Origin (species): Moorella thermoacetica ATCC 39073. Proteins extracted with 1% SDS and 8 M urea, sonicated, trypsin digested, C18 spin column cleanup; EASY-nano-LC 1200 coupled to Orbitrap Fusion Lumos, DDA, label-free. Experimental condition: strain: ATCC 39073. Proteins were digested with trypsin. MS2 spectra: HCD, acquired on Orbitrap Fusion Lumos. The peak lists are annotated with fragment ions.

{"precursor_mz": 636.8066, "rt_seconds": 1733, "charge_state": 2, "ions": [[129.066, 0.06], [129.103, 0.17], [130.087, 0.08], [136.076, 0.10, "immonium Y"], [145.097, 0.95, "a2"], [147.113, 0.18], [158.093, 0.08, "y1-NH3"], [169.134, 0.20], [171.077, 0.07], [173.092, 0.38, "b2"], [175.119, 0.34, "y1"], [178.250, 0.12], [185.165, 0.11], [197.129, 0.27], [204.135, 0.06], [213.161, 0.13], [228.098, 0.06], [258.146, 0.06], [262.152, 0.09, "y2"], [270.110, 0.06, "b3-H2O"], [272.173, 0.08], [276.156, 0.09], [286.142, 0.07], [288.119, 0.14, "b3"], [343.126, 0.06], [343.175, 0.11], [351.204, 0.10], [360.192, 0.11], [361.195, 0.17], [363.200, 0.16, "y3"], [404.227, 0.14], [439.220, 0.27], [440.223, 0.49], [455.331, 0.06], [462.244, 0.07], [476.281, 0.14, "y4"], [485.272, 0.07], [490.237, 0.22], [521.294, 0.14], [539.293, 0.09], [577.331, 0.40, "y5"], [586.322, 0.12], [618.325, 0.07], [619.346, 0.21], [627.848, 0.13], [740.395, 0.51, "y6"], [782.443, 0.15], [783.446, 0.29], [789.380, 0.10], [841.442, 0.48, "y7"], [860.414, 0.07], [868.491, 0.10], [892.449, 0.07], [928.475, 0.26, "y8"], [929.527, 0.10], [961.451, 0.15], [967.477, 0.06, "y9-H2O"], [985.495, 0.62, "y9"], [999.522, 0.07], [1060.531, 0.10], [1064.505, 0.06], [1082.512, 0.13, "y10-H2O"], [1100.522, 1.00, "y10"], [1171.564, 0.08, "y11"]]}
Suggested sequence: TADGSTYTLTSR (confidence 99%)
Monoisotopic mass: 1271.5994 Da
Bond coverage: 11 of 11
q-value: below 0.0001
Neutral mass: 1271.599 Da
Stretches of unproven order: none
Probable second peptide in the scan: RADVVLVDTAGR/2 at m/z 636.36, with 343.175 b3, 404.227 y4, 618.325 y6, 868.491 b8